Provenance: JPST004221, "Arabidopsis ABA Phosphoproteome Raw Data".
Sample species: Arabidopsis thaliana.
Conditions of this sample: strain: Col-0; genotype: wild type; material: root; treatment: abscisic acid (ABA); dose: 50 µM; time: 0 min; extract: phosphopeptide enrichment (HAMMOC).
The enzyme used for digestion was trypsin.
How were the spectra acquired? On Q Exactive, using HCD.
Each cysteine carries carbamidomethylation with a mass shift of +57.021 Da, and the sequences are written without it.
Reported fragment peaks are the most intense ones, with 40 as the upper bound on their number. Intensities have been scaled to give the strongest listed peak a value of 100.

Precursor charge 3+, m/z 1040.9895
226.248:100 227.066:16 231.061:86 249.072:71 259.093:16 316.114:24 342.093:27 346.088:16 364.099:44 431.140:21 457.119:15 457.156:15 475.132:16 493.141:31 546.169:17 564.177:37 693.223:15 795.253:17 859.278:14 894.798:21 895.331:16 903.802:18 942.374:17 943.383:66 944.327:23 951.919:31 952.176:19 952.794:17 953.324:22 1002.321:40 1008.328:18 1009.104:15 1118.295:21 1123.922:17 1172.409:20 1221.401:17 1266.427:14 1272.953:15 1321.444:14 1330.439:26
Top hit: EEDDS[Phospho]DKS[Phospho]KS[Phospho]EVDEAVS[Phospho]EEEAEDDD [80%]
Neutral mass: 3119.947 Da
What each peak is:
mz,ion
231.061,y2-H2O
249.072,y2
259.093,b2
316.114,internal DEA
346.088,y3-H2O
364.099,y3
431.140,internal AEDD
475.132,y4-H2O
493.141,y4
546.169,y5-H2O
564.177,y5
693.223,y6
903.802,b15-H3PO4 2+
952.794,b15 2+
953.324,b16-H3PO4 2+
1002.321,b16 2+
1008.328,p-H3PO4 3+
1118.295,y9
1330.439,b22-H3PO4 2+